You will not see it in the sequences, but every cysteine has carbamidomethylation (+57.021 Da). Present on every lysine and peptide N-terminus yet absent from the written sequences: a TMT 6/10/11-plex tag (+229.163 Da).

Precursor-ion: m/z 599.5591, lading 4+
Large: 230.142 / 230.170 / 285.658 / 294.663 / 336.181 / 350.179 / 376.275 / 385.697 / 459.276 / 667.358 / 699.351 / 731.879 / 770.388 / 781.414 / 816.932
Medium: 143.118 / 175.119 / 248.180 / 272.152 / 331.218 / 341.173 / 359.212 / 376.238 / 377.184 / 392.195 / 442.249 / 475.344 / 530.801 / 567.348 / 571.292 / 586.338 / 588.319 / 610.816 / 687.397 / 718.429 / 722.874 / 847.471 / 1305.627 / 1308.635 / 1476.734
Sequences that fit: {"EM(ox)EQAVELCGRENEVK": "90%"}
PTMs: oxidation on M2
Chemical formula: C93[13C]8H169N25[15N]2O35S2
Calculated mass: 2394.1925 Da
Precursor mass error: +6.2 ppm
Matched intensity: 49%
Fragment annotation: 230.170 is tag ion, 331.218 is a1, 359.212 is b1, 376.275 is y1, 442.249 is b2-CH4SO, 475.344 is y2, 530.801 is y7^2, 571.292 is b3-CH4SO, 610.816 is y8^2, 667.358 is y9^2, 699.351 is b4-CH4SO, 718.429 is y4, 722.874 is y10-H2O^2, 731.879 is y10^2, 770.388 is b5-CH4SO, 781.414 is y11^2, 816.932 is y12^2, 847.471 is y5

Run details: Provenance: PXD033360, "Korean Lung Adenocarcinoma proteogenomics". Biological source: Homo sapiens. Experimental condition: material: lung tissue; clinical group: never-smoker lung adenocarcinoma without EGFR or ALK alteration; extract: tryptic peptides, high-pH reversed-phase fraction, global proteome; fraction: 11. The digestion used trypsin. Acquisition details: instrument Q Exactive, fragmentation HCD.